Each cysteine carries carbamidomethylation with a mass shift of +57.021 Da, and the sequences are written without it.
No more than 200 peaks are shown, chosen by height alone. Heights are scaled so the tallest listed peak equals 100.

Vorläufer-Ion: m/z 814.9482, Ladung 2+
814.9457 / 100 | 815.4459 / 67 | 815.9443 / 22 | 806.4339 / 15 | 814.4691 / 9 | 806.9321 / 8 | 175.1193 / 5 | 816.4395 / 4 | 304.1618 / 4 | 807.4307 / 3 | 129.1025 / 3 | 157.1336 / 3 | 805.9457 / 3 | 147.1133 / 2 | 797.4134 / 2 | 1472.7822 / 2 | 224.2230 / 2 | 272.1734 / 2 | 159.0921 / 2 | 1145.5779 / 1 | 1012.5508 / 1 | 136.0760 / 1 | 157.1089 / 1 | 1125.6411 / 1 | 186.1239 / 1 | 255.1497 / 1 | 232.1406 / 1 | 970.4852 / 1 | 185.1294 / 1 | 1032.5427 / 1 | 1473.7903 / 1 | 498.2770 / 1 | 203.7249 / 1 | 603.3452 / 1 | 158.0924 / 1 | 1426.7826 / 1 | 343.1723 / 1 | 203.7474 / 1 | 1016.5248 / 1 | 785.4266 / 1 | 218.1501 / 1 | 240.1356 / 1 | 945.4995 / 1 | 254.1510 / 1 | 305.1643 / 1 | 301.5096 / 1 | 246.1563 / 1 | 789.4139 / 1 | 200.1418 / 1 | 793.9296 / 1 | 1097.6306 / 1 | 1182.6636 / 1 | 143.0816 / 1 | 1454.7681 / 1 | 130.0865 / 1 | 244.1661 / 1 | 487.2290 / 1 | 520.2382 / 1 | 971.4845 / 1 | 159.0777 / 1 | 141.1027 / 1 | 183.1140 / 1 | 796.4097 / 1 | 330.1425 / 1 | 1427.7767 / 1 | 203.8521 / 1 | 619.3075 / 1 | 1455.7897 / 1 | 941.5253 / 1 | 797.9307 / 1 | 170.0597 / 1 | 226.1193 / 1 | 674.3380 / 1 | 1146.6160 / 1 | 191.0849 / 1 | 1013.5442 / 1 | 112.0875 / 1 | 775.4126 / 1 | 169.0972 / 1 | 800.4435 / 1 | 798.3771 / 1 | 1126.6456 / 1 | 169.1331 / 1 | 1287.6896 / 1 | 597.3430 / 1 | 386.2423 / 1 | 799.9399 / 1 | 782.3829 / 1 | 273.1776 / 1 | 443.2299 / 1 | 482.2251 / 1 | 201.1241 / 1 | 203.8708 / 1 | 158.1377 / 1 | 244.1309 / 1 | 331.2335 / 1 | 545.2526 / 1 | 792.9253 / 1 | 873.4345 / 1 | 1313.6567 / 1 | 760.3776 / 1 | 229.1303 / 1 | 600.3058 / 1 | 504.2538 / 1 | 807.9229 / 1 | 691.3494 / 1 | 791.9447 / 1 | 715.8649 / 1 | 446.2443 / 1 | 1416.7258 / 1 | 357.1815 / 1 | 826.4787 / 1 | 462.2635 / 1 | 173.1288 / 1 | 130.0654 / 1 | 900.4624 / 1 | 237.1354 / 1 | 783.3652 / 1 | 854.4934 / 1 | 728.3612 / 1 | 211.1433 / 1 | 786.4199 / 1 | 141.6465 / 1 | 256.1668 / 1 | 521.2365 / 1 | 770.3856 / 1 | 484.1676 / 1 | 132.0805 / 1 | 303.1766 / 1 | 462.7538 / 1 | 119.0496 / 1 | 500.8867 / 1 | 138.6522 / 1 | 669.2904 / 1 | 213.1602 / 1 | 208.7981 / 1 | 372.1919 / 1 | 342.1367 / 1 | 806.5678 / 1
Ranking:
- RGGGGLVSGLSAIGSNAR (99%)
PTMs: none; Explained intensity: 75%; Bonds covered: 11 of 17; Species: Streptomyces peucetius
Fragment annotation: y1 175.1193, y2 246.1563, y5 504.2538, y8 775.4126, y10 945.4995, y11 1032.5427, y17 1472.7822, b6 498.2770, b7 597.3430, b10 854.4934, b11 941.5253, b12 1012.5508, b13 1125.6411, b14 1182.6636, b17 1454.7681, y1-H2O 157.1089, y1-NH3 158.0924, y2-NH3 229.1303, y3-NH3 343.1723, y5-NH3 487.2290, y6-NH3 600.3058, b11-H2O++ 462.2635, b11-NH3++ 462.7538, a17 1426.7826, precursor-H2O++ 805.9457, precursor-NH3++ 806.4339, precursor++ 814.9457, internal VSG-H2O 226.1193, internal VSG 244.1309, internal GSNA 330.1425, immonium R-NH3 112.0875, precursor-NH3++ isotope 806.9321, precursor-NH3++ 2nd isotope 807.4307, precursor++ isotope 815.4459, precursor++ 2nd isotope 815.9443, precursor++ 3rd isotope 816.4395, b13 isotope 1126.6456, a17 isotope 1427.7767, y17 isotope 1473.7903
Likely interfering peptide: DALGKENIADLSVER (2+, m/z 815.43): y2 304.1618, y5 603.3452, b7 728.3612, y7 789.4139, y10 1145.5779

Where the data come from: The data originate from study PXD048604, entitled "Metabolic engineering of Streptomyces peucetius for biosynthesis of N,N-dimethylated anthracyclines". This sample is of Streptomyces peucetius subsp. caesius origin. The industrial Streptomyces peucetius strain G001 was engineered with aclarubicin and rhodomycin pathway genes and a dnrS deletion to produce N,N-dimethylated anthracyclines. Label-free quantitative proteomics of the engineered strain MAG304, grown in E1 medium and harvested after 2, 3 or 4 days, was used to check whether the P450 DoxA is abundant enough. Proteolytic enzyme: trypsin. The fragmentation method was HCD, and the measurements were made on Q Exactive HF.